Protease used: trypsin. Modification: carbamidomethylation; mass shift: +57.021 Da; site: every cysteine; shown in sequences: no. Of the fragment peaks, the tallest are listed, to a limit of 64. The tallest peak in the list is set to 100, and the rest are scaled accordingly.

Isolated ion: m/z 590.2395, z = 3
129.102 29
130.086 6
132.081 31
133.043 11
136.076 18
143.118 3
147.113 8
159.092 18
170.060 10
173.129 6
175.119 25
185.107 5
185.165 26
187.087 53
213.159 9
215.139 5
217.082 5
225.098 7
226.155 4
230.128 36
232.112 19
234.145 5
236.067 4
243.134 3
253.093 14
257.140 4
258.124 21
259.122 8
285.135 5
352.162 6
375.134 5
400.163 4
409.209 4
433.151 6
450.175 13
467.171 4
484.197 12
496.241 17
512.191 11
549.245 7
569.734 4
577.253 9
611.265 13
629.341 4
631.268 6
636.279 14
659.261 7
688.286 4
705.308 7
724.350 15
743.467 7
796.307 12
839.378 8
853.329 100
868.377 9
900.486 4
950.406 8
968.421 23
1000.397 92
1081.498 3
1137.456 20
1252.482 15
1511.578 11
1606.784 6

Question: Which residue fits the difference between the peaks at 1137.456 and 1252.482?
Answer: Taking the difference yields 115.026, in agreement with aspartate (D), residue mass 115.027.

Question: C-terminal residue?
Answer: R (arginine).

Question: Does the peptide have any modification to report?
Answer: None.

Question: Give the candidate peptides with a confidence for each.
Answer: AWCVDHFGCSVCDR
Confidence in the match: high

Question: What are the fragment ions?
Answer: {"y7": 853.329, "y8": 1000.397, "a2": 230.128, "y1": 175.119, "b2": 258.124, "y9": 1137.456, "imm W": 159.092, "y10": 1252.482, "internal DH": 253.093, "y5": 636.279, "y3": 450.175, "y6": 796.307, "imm C(cam)": 133.043, "y12": 1511.578, "internal CVDH": 512.191, "internal DH-CO": 225.098, "y4": 549.245, "internal VDH": 352.162, "y3-NH3": 433.151, "internal CVD": 375.134, "internal HF": 285.135, "internal DHF": 400.163, "internal HF-CO": 257.140}

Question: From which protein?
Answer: LIM domain-containing protein (A0A3Q0KRT5), residues 301 to 314.

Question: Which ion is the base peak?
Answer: Assignment for m/z 853.329: y7, i.e. the last 7 residues (GCSVCDR), charge 1+.

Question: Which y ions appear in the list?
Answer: y1, y3, y4, y5, y6, y7, y8, y9, y10 and y12.

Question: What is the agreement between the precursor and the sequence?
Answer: Error in ppm: +2.9 (calculated m/z 590.2378).